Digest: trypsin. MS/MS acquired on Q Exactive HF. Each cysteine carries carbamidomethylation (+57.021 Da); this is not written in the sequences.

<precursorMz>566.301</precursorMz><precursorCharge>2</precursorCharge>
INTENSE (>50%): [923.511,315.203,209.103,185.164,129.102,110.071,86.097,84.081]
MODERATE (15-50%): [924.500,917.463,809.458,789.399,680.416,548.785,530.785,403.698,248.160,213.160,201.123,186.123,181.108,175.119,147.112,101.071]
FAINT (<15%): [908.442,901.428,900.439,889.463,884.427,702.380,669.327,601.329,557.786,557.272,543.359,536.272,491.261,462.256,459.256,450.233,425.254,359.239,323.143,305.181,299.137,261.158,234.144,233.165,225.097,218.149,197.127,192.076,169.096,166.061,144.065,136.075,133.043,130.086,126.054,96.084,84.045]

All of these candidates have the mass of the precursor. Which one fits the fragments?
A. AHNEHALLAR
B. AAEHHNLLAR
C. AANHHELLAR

Best fit: A
The b and y ions that match come to 10 for A, 3 for B and 3 for C.

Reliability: 0.90
Fragment annotation: immonium E-H2O 84.045, immonium L/I 86.097, immonium H 110.071, y1 175.119, a2 181.108, b2 209.103, b3 323.143, y3 359.239, y8(2+) 462.256, y9(2+) 530.785, y5 543.359, precursor-NH3(2+) 557.786, y6 680.416, y7 809.458, y8 923.511
Likely also present: LVQSTSAQPAK (2+, m/z 565.31): y1 147.112, b2 213.160, y2 218.149, y3 315.203, y6 601.329, y7 702.380, y9 917.463